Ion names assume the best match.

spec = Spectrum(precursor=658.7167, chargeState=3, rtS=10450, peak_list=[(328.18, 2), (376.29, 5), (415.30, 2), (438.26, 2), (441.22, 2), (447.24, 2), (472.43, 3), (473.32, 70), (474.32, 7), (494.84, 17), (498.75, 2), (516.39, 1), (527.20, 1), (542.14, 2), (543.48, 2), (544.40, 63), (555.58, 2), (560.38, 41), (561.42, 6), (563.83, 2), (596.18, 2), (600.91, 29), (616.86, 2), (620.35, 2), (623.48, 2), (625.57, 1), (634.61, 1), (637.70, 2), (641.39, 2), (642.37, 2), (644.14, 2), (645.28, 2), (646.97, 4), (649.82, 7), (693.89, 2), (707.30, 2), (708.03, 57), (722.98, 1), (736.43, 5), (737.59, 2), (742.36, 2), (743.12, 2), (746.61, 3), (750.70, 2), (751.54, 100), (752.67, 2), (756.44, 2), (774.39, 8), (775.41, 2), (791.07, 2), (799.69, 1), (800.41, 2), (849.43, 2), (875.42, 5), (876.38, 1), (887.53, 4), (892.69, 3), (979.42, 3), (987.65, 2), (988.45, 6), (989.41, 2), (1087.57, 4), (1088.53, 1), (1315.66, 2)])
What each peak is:
ion	m/z
y1	376.29
y2	473.32
y3	560.38
y5	774.39
y6	887.53
b6	875.42
b7	988.45
b7 2+	494.84
b8	1087.57
b8 2+	544.40
b9 2+	600.91
b10	1315.66
b11 2+	708.03
b12 2+	751.54
b12-H2O 2+	742.36
y2 13C	474.32
y3 13C	561.42
y5 13C	775.41
b6 13C	876.38
b7 13C	989.41
b8 13C	1088.53
Possible sequences:
* (+229.16)-AITC(+57.02)AELVLDVSPK(+229.16) (confident)
Formula: C82[13C]8H154N18[15N]2O26S; Theoretical neutral mass: 1973.1273 Da; Precursor mass error: +0.5 ppm; Explained intensity: 82%; Bonds covered: 8 of 13; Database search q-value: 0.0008; Protein match: Intermembrane lipid transfer protein VPS13D (VPS13D, Q5THJ4); Location: 3617-3630; Measured neutral mass: 1973.128 Da; Order not shown by the fragments: A1-E6

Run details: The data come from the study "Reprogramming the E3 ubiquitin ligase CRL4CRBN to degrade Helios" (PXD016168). The sample analysed here came from Homo sapiens. Proteolytic enzyme: trypsin. Measured on Orbitrap Fusion Lumos (CID). Fragment masses are of low resolution, good to about 0.5 m/z.